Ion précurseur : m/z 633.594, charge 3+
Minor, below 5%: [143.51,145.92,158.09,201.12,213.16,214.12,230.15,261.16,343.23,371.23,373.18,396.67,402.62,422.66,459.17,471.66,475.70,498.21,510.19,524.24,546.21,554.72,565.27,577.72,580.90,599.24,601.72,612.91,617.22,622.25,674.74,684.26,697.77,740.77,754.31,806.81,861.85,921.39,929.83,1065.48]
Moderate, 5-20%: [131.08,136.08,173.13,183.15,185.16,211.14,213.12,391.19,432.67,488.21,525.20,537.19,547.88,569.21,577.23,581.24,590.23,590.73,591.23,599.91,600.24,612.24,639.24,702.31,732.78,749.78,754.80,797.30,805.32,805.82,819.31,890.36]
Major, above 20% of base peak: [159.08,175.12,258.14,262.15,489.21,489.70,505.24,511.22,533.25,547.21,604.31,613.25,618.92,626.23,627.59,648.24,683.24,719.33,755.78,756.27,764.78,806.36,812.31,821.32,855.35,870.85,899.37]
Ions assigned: 175.12 y1 +R, 262.15 y2 +S, 391.19 y3 +E, 505.24 y4 +N, 604.31 y5 +V, 719.33 y6 +D, 806.36 y7 +S, 921.39 y8 +D, 601.72 y10^2+ +E(+37.95)N, 683.24 y11^2+ +Y, 764.78 y12^2+ +Y, 821.32 y13^2+ +I, 547.88 y13^3+, 870.85 y14^2+ +V, 580.90 y14^3+, 899.37 y15^2+ +G, 599.91 y15^3+, 159.08 b2 +TG, 258.14 b3 +V, 371.23 b4 +I, 158.09 y1-NH3, 373.18 y3-H2O, 488.21 y4-NH3, 702.31 y6-NH3, 755.78 y12-H2O^2+, 756.27 y12-NH3^2+, 812.31 y13-H2O^2+, 861.85 y14-H2O^2+, 890.36 y15-H2O^2+, 131.08 a2, 230.15 a3, 343.23 a4, 627.59 prec-H2O^3+, 185.16 int VI-CO, 213.16 int VI, 214.12 int VN, 136.08 immonium Y, 600.24 y15^3+ iso1
Rank 1: TGVIYYENDSDVNESR and a calcium ion in place of two protons (+37.947 Da), position not fixed by the fragments
Match probability: 90%
Species: Paracoccus denitrificans | Observed mass: 1897.760 Da

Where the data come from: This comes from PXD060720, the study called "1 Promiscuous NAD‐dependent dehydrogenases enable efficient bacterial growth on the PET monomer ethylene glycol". Taxon: Paracoccus denitrificans SD1. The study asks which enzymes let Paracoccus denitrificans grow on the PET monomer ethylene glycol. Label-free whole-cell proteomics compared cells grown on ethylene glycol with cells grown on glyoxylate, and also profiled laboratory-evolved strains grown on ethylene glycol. Sample conditions: material: cells. The digesting enzyme was trypsin. Instrument: Orbitrap Exploris 480, HCD.